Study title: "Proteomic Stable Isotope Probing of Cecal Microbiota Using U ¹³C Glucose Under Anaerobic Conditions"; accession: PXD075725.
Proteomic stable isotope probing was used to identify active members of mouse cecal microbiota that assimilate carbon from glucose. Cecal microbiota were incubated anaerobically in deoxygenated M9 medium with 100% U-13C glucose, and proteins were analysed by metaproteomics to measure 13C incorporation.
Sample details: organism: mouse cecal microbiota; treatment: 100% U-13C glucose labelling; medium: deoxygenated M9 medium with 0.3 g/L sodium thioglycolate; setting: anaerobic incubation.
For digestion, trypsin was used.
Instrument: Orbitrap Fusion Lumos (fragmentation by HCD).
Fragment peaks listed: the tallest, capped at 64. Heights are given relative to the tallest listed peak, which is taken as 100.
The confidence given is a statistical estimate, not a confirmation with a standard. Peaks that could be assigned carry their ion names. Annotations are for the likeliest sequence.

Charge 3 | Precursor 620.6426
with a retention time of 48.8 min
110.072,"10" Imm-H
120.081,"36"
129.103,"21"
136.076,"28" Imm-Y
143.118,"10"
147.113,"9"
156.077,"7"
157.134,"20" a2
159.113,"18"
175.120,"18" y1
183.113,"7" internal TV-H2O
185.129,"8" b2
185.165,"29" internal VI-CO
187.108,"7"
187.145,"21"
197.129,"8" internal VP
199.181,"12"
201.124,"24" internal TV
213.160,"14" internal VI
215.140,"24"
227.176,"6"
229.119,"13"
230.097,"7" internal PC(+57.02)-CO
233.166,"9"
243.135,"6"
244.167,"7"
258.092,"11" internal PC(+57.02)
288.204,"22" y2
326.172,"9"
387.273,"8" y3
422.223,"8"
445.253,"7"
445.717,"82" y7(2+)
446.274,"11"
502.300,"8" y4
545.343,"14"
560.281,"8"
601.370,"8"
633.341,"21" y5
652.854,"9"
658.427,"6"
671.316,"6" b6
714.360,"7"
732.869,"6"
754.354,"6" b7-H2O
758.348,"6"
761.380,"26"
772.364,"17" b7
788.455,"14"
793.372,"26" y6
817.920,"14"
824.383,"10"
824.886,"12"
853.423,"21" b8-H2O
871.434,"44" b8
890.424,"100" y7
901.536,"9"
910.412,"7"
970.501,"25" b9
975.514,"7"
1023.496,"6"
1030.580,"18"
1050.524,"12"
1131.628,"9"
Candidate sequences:
- AIAYHDTVVPC(+57.02)MDVIR - 0.99
Modifications: carbamidomethylation on C11
Matched intensity: 56%
Cleavages seen: 11 of 15
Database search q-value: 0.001
Neutral mass: 1858.906 Da